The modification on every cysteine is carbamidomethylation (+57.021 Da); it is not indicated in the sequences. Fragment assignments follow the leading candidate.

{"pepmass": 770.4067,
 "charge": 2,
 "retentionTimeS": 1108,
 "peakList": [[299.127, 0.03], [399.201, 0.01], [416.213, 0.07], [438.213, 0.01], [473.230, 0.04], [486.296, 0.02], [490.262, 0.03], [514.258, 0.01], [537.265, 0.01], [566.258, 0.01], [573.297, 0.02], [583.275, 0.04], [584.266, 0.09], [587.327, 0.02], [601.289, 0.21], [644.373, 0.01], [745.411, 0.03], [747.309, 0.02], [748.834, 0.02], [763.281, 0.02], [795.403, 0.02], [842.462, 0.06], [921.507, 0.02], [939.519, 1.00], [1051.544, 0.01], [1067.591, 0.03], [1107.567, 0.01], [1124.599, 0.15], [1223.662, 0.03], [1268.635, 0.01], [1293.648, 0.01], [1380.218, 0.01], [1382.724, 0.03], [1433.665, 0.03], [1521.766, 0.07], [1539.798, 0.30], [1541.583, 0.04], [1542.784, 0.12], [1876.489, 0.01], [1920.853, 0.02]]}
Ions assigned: {"y4": 486.296, "y6 +GT": 644.373, "y7 +T": 745.411, "y8 +P": 842.462, "y9 +P": 939.519, "y10 +Q": 1067.591, "y11 +G": 1124.599, "y12 +V": 1223.662, "b5": 416.213, "b6 +G": 473.230, "b7 +Q": 601.289, "b9 +PP": 795.403, "b14": 1268.635, "y9-18": 921.507, "y11-17": 1107.567, "b4-18": 299.127, "b7-18": 583.275, "b7-17": 584.266, "a7": 573.297, "parent": 1539.798}
Interpretation: SASAVGQPPTGTTLPR
Match confidence: 0.99
Intensity explained: 81% | Backbone bonds with an ion: 9 of 15 | Protein: non-specific serine/threonine protein kinase (PDIGIT_LOCUS1592, A0A9W4U540) | Location: 168-183 | Species: Periconia digitata | Measured neutral mass: 1538.799 Da | Order not fixed by the main ion series: S1-A4, G11-T12, T13-L14, P15-R16

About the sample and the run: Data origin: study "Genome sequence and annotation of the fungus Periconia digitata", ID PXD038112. The sample under study is from Periconia digitata. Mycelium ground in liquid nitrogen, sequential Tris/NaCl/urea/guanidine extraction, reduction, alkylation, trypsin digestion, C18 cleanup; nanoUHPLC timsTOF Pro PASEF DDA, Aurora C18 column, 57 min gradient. Proteolysis was carried out with trypsin. Instrument used: timsTOF Pro.